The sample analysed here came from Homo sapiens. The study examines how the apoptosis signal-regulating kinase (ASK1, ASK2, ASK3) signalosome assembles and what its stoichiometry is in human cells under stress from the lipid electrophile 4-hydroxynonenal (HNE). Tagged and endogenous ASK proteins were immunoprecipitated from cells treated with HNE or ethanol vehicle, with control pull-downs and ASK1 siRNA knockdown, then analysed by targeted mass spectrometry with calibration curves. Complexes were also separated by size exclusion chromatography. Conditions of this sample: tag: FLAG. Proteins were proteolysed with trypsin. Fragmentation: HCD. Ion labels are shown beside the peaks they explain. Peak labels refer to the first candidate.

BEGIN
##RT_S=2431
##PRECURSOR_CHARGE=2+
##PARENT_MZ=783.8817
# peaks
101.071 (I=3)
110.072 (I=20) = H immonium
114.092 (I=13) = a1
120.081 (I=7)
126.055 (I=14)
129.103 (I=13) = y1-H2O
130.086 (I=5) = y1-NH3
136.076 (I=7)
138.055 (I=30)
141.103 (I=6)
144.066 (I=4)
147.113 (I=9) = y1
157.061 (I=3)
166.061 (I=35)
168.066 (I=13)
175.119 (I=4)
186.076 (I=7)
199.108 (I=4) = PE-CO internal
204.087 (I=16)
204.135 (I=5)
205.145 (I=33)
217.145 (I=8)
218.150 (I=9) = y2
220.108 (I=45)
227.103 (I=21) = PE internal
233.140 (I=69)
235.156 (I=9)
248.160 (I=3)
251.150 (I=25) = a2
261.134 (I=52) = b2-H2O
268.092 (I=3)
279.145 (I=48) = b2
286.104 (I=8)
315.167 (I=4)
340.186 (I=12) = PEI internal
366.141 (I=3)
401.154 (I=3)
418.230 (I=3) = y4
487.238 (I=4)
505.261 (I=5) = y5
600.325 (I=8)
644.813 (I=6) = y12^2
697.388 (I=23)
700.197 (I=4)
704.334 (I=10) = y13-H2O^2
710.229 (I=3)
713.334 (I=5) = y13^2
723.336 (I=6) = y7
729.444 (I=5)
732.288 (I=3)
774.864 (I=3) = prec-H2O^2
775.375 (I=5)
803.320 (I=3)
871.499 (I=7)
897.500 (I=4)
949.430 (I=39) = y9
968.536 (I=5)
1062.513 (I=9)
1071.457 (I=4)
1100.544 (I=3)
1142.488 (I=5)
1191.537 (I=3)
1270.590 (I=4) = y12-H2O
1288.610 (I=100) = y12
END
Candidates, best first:
* (ac)-VHPEIPESMSAEAK [99%]
Molecular formula: C67H107N17O24S; Calculated monoisotopic mass: 1565.7396 Da; Error: +5.9 ppm; Protein's organism: Homo sapiens
Looks chimeric with: KADTALASIPPVAEGK/2 at m/z 784.44, with 204.14 [y2]; 315.17 [b3]; 697.39 [y7]; 897.50 [y9]; 968.54 [b10]